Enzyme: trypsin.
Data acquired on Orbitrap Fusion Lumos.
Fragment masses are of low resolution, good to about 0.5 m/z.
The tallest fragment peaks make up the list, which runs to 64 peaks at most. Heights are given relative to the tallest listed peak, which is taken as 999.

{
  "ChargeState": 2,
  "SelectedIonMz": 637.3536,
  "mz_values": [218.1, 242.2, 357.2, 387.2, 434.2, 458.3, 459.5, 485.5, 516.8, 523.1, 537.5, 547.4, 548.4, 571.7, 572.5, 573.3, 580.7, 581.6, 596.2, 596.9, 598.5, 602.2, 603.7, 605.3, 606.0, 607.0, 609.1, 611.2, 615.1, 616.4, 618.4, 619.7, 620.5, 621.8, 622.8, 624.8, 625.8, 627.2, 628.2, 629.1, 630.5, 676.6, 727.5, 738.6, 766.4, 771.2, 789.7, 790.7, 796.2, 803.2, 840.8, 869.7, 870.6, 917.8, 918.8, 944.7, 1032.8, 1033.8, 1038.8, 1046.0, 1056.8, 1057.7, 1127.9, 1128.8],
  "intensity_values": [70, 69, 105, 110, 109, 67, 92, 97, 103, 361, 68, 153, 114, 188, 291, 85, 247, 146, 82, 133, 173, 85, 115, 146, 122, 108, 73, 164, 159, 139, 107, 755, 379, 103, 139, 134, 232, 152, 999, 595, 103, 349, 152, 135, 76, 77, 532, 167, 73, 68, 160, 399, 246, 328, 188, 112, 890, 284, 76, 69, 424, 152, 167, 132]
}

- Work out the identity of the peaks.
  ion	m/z
b2	242.2
y8^2	459.5
b4	485.5
y5	547.4
b5	598.5
p-H2O^2	628.2
y6	676.6
b6	727.5
y7	789.7
y7 isotope	790.7
b7	840.8
y8	917.8
y8 isotope	918.8
y9	1032.8
y9 isotope	1033.8
b9-H2O	1038.8
b9	1056.8
b9 isotope	1057.7
b10	1127.9
b10 isotope	1128.8

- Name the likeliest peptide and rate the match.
  LQDKLELSEAK
Match confidence: 99%

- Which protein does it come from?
  Uncharacterized protein (SELMODRAFT_438826, D8QZQ0), residues 136 to 146; it is shared, with other genes numbering 3.